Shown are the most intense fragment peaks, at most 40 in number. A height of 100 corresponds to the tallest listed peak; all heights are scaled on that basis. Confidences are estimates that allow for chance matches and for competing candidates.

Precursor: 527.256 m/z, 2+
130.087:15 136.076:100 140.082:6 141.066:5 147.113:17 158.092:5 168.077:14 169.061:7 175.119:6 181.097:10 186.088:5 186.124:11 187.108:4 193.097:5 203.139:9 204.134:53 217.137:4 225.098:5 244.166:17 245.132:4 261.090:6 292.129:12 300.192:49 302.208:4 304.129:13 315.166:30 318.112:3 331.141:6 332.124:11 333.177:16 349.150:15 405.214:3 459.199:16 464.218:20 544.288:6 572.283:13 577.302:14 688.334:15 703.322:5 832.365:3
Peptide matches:
#1 QGYQLMEGK | 0.99
Theoretical neutral mass: 1052.4961 Da | Explained intensity: 76% | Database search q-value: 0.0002 | Precursor neutral mass: 1052.497 Da | Order not fixed by the main ion series: Q1-G2
Assignments: Imm-Y (136.076) | y2 (204.134) | y3-18 (315.166) | y4 (464.218) | y1 (147.113) | b4-18 (459.199) | y3 (333.177) | y1-17 (130.087) | b3 (349.150) | y6-17 (688.334) | y5 (577.302) | b2-18 (168.077) | b5-18 (572.283) | YQ internal (292.129) | b3-17 (332.124) | y2-18 (186.124) | b2-17 (169.061) | ME internal (261.090) | b3-18 (331.141) | b6-18 (703.322) | a2 (158.092) | b2 (186.088) | LM-28 internal (217.137) | LM internal (245.132) | y2-17 (187.108) | MEG internal (318.112) | b7-18 (832.365) | YQL internal (405.214)

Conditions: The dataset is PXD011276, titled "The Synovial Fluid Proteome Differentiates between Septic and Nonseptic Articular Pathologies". Sampled organism(s): Equus caballus. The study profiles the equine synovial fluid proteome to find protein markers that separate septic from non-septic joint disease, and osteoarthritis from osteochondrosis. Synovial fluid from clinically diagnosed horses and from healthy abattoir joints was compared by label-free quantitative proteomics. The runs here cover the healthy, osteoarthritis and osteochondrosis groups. Sample conditions: material: synovial fluid; health: osteochondrosis; extract: ProteoMiner low-abundance protein enrichment, on-bead tryptic digest. Digestion: trypsin. The measurements were made on Q Exactive.